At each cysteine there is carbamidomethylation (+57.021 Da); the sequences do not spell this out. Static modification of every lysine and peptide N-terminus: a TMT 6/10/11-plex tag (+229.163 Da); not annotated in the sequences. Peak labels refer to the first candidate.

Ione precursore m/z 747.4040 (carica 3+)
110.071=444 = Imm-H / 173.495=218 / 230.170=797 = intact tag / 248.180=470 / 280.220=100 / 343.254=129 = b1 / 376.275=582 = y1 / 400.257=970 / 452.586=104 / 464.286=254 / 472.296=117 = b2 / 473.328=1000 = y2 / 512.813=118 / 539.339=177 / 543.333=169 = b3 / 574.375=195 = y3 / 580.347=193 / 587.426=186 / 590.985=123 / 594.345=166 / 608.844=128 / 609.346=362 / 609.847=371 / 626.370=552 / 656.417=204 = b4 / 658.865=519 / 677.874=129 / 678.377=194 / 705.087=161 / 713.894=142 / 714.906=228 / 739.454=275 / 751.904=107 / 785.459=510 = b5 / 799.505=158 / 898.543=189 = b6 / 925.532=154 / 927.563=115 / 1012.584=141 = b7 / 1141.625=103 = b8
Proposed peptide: LEALELNECIDHTPK (0.99)
Molecular formula: C92[13C]8H164N22[15N]2O31S
Calculated monoisotopic mass: 2239.1924 Da
Explained intensity: 41%
Bond coverage: 11 of 14
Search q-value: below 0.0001
Order taken from the database: C9-H12
Probable second peptide in the scan: KPDQPYEWLSYK (3+, m/z 747.76): y2 (539.339), y3 (626.370), y4 (739.454), b3 (799.505), y5 (925.532), b4 (927.563)

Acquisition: In terms of species, the sample is from Sus scrofa domesticus. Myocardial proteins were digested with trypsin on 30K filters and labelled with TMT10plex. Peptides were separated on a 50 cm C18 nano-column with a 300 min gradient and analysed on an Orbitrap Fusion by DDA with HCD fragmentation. Experimental condition: strain: Large White; material: myocardial tissue. Cleaved with trypsin. Measured on Orbitrap Fusion (HCD).